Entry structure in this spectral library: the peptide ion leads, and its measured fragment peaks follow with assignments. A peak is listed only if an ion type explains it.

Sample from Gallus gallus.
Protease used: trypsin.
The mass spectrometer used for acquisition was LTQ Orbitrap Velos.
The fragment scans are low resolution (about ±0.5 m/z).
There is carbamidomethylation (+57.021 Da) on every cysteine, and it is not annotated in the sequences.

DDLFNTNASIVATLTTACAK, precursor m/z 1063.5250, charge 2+
378.3 12 y(3)
550.2 11 y(5)
651.3 36 y(6)
764.3 27 y(7)
865.4 42 y(8)
891.5 16 b(8)
936.4 92 y(9)
937.5 15 y(9) 13C
1035.5 100 y(10)
1036.4 32 y(10) 13C
1148.7 41 y(11)
1172.6 16 b(11)-H2O
1173.6 22 b(11)-NH3
1190.6 21 b(11)
1235.6 49 y(12)
1236.7 20 y(12) 13C
1306.8 33 y(13)
1420.8 24 y(14)
1457.8 18 b(14)-H2O
1521.9 15 y(15)
Assignment confidence: 0.99

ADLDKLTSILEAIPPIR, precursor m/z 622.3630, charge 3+
241.8 6 y(4)++
479.4 2 b(9)++
482.4 100 y(4)
483.4 23 y(4) 13C
525.4 2 b(5)-H2O
535.9 4 b(10)++
591.5 6 b(11)-H2O++
595.4 15 y(5)
627.0 12 b(12)-H2O++
636.1 68 b(12)++
666.5 12 y(6)
683.7 19 b(13)-H2O++
692.7 69 b(13)++
757.5 4 b(7)
795.6 5 y(7)
796.6 2 y(7) 13C
846.2 2 b(16)++
957.7 5 b(9)
1270.8 10 b(12)
1271.9 5 b(12) 13C
1384.0 3 b(13)
Assignment confidence: 0.99

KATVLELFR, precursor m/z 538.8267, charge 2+
183.1 7 b(2)-NH3
200.1 10 b(2)
301.1 17 b(3)
322.3 6 y(2)
383.3 6 b(4)-NH3
400.4 11 b(4)
435.3 26 y(3)
436.4 5 y(3) 13C
465.8 7 y(8)-H2O++
495.5 5 b(5)-H2O
513.3 8 b(5)
564.3 46 y(4)
565.4 12 y(4) 13C
642.4 8 b(6)
677.5 83 y(5)
678.5 32 y(5) 13C
755.6 6 b(7)
776.5 37 y(6)
777.6 13 y(6) 13C
859.6 21 y(7)-H2O
877.6 100 y(7)
878.6 42 y(7) 13C
930.6 16 y(8)-H2O
948.6 93 y(8)
949.7 41 y(8) 13C
Assignment confidence: 0.99